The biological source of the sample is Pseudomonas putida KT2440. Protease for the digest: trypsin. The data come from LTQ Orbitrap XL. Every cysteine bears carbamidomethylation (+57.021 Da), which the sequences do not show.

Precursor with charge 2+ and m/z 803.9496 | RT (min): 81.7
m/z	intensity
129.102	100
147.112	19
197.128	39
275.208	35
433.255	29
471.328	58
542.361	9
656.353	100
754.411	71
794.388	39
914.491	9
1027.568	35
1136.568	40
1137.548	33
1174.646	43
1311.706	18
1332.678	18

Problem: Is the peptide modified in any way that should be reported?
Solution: None.

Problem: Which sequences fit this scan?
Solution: VPVHFINEEAPVKK
Match probability: 0.99
Lower-ranked matches: n/a

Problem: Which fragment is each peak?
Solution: {"129.102": "y1-H2O+", "147.112": "y1+", "197.128": "b2+", "275.208": "y2+", "433.255": "b4+", "471.328": "y4+", "542.361": "y5+", "656.353": "y11++", "754.411": "y13++", "914.491": "y8+", "1027.568": "y9+", "1136.568": "b10+", "1174.646": "y10+", "1311.706": "y11+", "1332.678": "b12+"}

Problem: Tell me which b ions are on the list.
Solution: b2, b4, b10 and b12.

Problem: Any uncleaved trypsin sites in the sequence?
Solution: 1, on the C-terminal side of K13.

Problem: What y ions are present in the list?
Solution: y1, y2, y4, y5, y8, y9, y10, y11 and y13.